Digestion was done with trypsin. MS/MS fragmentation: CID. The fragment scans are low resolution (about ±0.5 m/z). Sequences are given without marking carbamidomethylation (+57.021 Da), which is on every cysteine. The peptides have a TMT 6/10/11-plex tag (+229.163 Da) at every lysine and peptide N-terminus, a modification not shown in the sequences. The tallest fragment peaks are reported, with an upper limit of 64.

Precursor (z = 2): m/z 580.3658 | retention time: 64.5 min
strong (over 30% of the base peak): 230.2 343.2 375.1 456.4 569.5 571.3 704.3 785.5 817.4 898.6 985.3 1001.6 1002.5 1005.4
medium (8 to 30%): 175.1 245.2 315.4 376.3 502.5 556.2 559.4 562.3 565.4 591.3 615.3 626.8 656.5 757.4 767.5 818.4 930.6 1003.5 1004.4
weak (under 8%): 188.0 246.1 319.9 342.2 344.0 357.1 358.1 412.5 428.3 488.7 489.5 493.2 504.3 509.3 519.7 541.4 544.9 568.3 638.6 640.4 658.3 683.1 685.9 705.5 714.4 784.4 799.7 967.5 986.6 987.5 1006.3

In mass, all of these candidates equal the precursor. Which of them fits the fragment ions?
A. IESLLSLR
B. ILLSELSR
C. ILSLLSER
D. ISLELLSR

Candidate B.

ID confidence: very strong
Fragment assignments:
* 175.1 = y1
* 245.2 = y2-17
* 315.4 = a1
* 343.2 = b1
* 357.1 = y3-18
* 358.1 = y3-17
* 375.1 = y3
* 376.3 = y3+i
* 428.3 = a2
* 456.4 = b2
* 504.3 = y4
* 541.4 = a3
* 569.5 = b3
* 571.3 = p-18^2
* 591.3 = y5
* 638.6 = b4-18
* 656.5 = b4
* 704.3 = y6
* 757.4 = a5
* 767.5 = b5-18
* 785.5 = b5
* 817.4 = y7
* 818.4 = y7+i
* 898.6 = b6
* 967.5 = b7-18
* 985.3 = b7